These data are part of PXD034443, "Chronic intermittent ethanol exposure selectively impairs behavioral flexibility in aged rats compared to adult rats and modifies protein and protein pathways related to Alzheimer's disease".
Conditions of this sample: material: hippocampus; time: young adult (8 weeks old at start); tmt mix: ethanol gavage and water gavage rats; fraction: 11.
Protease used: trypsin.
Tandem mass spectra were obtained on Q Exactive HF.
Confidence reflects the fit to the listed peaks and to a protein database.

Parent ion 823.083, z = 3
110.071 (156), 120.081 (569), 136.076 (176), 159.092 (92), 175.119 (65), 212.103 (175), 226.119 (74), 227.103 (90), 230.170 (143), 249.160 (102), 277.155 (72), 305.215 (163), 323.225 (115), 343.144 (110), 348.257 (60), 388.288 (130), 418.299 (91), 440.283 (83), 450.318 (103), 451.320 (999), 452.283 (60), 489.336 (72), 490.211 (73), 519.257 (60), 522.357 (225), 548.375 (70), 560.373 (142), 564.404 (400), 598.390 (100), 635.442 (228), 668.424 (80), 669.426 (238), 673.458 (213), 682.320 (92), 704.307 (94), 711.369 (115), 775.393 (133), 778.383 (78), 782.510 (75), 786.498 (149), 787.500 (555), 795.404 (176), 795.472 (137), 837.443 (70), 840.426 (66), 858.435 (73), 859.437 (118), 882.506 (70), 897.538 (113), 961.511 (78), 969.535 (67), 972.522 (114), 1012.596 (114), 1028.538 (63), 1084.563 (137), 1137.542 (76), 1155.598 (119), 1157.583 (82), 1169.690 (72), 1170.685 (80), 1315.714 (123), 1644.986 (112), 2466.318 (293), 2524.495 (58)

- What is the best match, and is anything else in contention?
  IYFGSNIPNMFVDSSC(cam)ALK(tmtpro) - 99%

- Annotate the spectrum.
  {"F immonium": 120.081, "Y immonium": 136.076, "a2": 249.160, "b2": 277.155, "tag ion": 305.215, "PNM internal": 343.144, "y1": 451.320, "PNMF internal": 490.211, "y2": 564.404, "y3": 635.442, "b6": 682.320, "PNMFVD internal": 704.307, "b7-NH3": 778.383, "b7": 795.404, "y4": 795.472, "y5": 882.506, "y6": 969.535, "y7": 1084.563, "b10": 1137.542}

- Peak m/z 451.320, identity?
  The ion y1 gives the peak at m/z 451.320; it corresponds to the last residue (K), charge 1+.

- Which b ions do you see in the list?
  b2, b6, b7 and b10.

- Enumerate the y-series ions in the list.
  y1, y2, y3, y4, y5, y6 and y7.